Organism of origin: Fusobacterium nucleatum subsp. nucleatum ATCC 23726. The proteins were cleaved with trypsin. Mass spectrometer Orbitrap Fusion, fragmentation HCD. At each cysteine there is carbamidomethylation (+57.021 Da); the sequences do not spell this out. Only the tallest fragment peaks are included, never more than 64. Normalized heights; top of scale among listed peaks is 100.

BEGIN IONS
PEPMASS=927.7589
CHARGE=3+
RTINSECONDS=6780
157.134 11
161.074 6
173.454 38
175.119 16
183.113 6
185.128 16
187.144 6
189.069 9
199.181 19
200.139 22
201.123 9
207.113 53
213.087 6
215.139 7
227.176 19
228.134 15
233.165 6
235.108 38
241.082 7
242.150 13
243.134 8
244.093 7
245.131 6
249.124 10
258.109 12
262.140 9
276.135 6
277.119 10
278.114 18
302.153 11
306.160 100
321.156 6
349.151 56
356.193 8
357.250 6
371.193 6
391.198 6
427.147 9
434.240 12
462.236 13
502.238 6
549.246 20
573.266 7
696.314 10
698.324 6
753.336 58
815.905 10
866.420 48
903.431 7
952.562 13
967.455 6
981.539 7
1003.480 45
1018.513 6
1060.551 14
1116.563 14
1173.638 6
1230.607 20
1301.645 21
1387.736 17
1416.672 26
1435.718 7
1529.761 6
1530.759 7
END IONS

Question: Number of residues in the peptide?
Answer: Peptide length = 25 residues.

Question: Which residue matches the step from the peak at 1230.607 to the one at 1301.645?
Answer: gap=71.038; residue=alanine (A); residue mass=71.037

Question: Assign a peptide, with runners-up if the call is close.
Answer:
* AYNLQEEGMDTLDANLHLGFGADMR - 0.99

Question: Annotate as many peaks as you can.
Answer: internal GM-CO = 161.074; y1 = 175.119; internal TL-CO = 187.144; internal GM = 189.069; internal NL-CO = 200.139; a2 = 207.113; internal TL = 215.139; internal NL = 228.134; b2 = 235.108; internal LQ = 242.150; internal GAD = 244.093; internal QE = 258.109; internal FGA = 276.135; internal YN = 278.114; y2 = 306.160; a3 = 321.156; b3 = 349.151; internal NLQ = 356.193; internal LQE = 371.193; internal YNL = 391.198; a4 = 434.240; b4 = 462.236; y5 = 549.246; b5-NH3 = 573.266; y6 = 696.314; y7 = 753.336; y15^2 = 815.905; y8 = 866.420; y18^2 = 967.455; y9 = 1003.480; y10 = 1116.563; y11 = 1230.607; y12 = 1301.645; y13 = 1416.672; y14 = 1529.761; y14 isotope = 1530.759

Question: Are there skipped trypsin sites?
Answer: Zero missed sites.

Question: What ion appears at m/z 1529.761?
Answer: The ion observed at m/z 1529.761 is y14. It represents the last 14 residues (LDANLHLGFGADMR), charge 1+.

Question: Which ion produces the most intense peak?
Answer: The ion y2 gives the peak at m/z 306.160; it corresponds to the last 2 residues (MR), charge 1+.

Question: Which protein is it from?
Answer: Riboflavin biosynthesis protein RibBA (ribA, D5RAX5), residues 306 to 330.